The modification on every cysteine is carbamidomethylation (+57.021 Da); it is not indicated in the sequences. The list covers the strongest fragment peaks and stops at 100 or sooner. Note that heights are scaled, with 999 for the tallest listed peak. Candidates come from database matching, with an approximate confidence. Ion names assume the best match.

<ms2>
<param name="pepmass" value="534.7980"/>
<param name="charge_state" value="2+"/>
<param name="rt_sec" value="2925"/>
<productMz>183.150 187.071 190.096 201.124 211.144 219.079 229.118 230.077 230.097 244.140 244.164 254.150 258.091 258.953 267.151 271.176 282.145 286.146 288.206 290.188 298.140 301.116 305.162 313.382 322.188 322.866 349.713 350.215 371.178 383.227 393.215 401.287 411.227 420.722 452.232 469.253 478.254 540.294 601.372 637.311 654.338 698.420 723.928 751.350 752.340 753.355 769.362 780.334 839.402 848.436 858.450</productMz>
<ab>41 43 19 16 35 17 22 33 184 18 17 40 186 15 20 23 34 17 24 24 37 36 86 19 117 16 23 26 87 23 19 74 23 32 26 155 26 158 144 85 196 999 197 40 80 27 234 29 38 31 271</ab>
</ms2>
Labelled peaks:
| m/z | ion |
|---|---|
| 288.206 | y2 +LR |
| 401.287 | y3 +L |
| 601.372 | y5 +AE |
| 698.420 | y6 +P |
| 349.713 | y6^2 |
| 858.450 | y7 +C |
| 478.254 | y8^2 +P |
| 211.144 | b2 +LP |
| 371.178 | b3 +C |
| 271.176 | y2-NH3 |
| 420.722 | y7-H2O^2 |
| 469.253 | y8-H2O^2 |
| 183.150 | a2 |
| 230.097 | int PC-CO |
| 258.091 | int PC |
| 298.140 | int PAE |
| 411.227 | int PAEL |
Best match: LPCPAELLR [confident, 99%]
PTMs: only the fixed ones; Chemical formula: C47H81N13O13S; Share of listed intensity explained: 57%; Neutral mass: 1067.581 Da; Residues whose order the peaks leave open: A5-E6, L8-R9

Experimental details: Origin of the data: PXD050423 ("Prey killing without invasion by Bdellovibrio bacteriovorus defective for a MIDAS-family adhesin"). Experimental condition: organism: Escherichia coli prey with Bdellovibrio bacteriovorus predator; strain: B. bacteriovorus HD100 Δbd0875 on E. coli S17-1; material: empty bdelloplasts enriched by Percoll gradient; genotype: predator deletion of bd0875 (MIDAS adhesin). The proteins were cleaved with trypsin. Note that the data were acquired on Q Exactive with HCD fragmentation.